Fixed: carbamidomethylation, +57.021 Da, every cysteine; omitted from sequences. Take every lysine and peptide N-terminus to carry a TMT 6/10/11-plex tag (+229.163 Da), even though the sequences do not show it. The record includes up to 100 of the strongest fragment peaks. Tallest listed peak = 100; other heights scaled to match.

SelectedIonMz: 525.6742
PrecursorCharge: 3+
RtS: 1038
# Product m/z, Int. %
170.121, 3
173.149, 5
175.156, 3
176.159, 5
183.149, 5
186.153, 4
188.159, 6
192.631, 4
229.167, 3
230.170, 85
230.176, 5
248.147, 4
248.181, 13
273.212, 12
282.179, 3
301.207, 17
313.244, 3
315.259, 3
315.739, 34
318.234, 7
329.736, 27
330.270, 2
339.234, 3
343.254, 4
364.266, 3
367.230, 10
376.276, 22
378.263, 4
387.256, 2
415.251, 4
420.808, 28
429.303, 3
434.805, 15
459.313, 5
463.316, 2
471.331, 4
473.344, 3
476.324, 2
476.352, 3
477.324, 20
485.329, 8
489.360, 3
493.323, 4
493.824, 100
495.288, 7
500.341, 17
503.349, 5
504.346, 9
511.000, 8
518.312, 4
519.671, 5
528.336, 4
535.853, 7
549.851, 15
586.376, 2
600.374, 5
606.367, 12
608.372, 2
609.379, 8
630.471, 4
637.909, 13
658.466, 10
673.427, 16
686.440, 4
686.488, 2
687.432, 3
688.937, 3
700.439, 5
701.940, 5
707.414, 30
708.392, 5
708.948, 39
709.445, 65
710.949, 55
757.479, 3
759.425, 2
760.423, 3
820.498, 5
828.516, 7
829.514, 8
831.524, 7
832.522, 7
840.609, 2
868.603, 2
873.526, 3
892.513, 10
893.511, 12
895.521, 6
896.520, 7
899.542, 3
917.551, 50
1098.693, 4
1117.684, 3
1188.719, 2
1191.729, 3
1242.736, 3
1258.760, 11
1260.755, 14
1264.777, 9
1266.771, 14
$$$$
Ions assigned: whole tag (230.170) | y6 (917.551) | y4 (707.414) | b2^2+ (329.736) | y1 (376.276) | y2 (477.324) | b1 (301.207) | b6^2+ (549.851) | b4^2+ (434.805) | y7^2+ (637.909) | a1 (273.212) | y3 (606.367) | b2 (658.466) | b5^2+ (485.329) | y2-H2O (459.313) | y5 (820.498) | prec-H2O^3+ (519.671) | b7^2+ (600.374) | b3^2+ (378.263) | a2 (630.471) | b6 (1098.693) | y6-H2O (899.542) | b4 (868.603) | a4 (840.609) | b5-H2O^2+ (476.324)
Proposed sequence: AKPITETK
Confidence: confident
Modified residues: only the fixed ones; Elemental formula: C63[13C]12H130N13[15N]3O19; Theoretical neutral mass: 1574.0012 Da; Precursor error: -0.3 ppm; Bond coverage: 7 of 7; From protein: Microtubule-associated protein (Map4, A0A8I5ZRQ1); Residues: 525-532; Species: Rattus norvegicus; Measured neutral mass: 1574.001 Da

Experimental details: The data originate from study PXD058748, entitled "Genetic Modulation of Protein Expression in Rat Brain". Species: Rattus norvegicus. The sample: material: whole brain. Enzyme: trypsin. The instrument in this experiment was Orbitrap Fusion; ions were fragmented by HCD.